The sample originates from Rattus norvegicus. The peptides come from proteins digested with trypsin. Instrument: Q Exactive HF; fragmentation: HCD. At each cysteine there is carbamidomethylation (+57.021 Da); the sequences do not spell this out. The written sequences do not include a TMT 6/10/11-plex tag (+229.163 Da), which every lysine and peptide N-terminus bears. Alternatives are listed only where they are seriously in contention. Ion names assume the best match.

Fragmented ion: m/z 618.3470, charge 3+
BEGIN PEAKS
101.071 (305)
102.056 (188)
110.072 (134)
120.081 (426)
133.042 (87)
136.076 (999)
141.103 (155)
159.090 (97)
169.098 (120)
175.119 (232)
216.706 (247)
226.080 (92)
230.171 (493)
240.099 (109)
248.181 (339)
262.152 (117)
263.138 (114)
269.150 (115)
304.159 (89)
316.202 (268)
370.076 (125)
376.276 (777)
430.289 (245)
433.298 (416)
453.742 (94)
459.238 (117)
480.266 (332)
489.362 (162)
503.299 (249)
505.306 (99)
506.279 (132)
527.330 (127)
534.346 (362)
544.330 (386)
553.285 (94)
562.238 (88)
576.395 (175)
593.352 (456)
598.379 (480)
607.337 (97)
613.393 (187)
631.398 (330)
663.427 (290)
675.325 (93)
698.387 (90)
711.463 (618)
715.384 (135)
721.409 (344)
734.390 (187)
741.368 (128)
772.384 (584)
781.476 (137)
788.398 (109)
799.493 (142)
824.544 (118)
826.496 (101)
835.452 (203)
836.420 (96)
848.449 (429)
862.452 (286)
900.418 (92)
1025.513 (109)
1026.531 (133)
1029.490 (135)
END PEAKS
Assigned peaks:
- 175.119: y1
- 304.159: y2
- 562.238: y4
- 675.325: y5
- 772.384: y6
- 1029.490: y8
- 430.289: b2
- 527.330: b3
- 598.379: b4
- 711.463: b5
- 824.544: b6
- 101.071: Imm-Q
- 102.056: Imm-E
- 230.171: intact tag
Possible sequences:
#1 SIPAIIEQPLEEER | 0.99
Modifications: only the fixed ones | Molecular formula: C79[13C]4H138N19[15N]O27 | Theoretical neutral mass: 1852.0145 Da | Mass error: +2.5 ppm | Cleavages seen: 10 of 13 | Protein's organism: Rattus norvegicus | Measured neutral mass: 1852.019 Da | Stretches of unproven order: S1-I2, E7-Q8